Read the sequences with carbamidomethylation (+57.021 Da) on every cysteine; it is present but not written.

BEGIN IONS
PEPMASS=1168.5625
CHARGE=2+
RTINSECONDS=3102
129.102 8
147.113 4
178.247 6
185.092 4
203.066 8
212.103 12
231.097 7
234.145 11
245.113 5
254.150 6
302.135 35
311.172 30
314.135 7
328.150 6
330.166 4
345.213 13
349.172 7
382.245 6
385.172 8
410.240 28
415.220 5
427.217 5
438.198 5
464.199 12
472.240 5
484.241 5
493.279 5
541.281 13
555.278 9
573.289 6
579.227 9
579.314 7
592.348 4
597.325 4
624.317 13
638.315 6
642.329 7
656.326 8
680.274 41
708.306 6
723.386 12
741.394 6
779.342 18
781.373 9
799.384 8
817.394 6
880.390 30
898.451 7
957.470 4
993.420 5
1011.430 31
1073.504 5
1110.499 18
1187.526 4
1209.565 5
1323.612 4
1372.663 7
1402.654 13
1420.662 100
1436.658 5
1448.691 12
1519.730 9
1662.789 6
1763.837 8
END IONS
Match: unknown

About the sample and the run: The specimen is from Prevotella intermedia ATCC 25611 = DSM 20706. The sample: strain: ATCC 25611. Proteins were proteolysed with trypsin. Run on Orbitrap Fusion Lumos.